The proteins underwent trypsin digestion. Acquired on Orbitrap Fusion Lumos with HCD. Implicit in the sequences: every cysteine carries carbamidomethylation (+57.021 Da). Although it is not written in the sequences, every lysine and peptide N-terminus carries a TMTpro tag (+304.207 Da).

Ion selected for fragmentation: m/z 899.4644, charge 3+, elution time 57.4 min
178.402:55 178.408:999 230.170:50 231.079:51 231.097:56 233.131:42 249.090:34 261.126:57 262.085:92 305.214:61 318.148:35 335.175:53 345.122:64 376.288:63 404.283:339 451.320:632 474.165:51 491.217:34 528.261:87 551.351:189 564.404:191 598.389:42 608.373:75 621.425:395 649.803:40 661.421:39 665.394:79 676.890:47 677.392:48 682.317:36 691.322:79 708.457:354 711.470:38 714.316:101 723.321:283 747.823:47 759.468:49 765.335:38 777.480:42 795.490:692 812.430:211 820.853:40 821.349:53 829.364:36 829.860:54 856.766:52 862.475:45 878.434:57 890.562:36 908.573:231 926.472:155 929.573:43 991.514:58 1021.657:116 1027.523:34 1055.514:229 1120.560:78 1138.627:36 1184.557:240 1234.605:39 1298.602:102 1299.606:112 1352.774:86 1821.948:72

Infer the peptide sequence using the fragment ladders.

The neutral mass of the precursor (m/z 899.4644, 3+) is 2695.371 Da.

For the y series, read from the C-terminus and start from water plus a proton (19.018):
y1 451.320: +432.302 = K(+304.21)
y2 564.404: +113.084 = L/I
y3 621.425: +57.021 = G
y4 708.457: +87.032 = S
y5 795.490: +87.033 = S
y6 908.573: +113.083 = L/I
y7 1021.657: +113.084 = L/I
Remaining mass between the last y ion and MH+: 1674.72 = a stretch that the mass alone does not identify

b series (read from the N-terminus; start 1.007, a proton):
b1 404.283: +403.276 = V with the terminal +304.21
b2 551.351: +147.068 = F
b3 608.373: +57.022 = G
b4 665.394: +57.021 = G
b5 812.430: +147.036 = M(+15.99)
b6 926.472: +114.042 = N
b7 1055.514: +129.042 = E
b8 1184.557: +129.043 = E
b9 1298.602: +114.045 = N

The complement of y 1021.657 lies 377.13 from b 1298.602: a stretch that the mass alone does not identify

Result: VFGGM[+15.9949]NEEN(377.13 Da)LLSSGLK, incomplete where a mass is shown. L is written for L/I.

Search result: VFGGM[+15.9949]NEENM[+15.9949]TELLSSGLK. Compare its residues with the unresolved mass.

- M[+15.9949]TE: calculated 377.126, observed 377.13
Its calculated mass is 2695.369 Da, and the precursor gives 2695.371.

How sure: 0.99
Peak assignments:
- 451.320: y1
- 564.404: y2
- 621.425: y3
- 708.457: y4
- 795.490: y5
- 908.573: y6
- 1021.657: y7
- 404.283: b1
- 551.351: b2
- 608.373: b3
- 665.394: b4
- 812.430: b5
- 926.472: b6
- 1055.514: b7
- 1184.557: b8
- 1298.602: b9
- 777.480: y5-H2O
- 890.562: y6-H2O
- 862.475: b6-CH4SO
- 991.514: b7-CH4SO
- 1120.560: b8-CH4SO
- 1234.605: b9-CH4SO
- 376.288: a1
- 1027.523: a7
- 231.079: int. M[+15.9949]T-H2O
- 231.097: int. TE
- 249.090: int. M[+15.9949]T
- 262.085: int. M[+15.9949]N
- 491.217: int. M[+15.9949]TEL
- 305.214: tag ion
- 1299.606: b9 isotope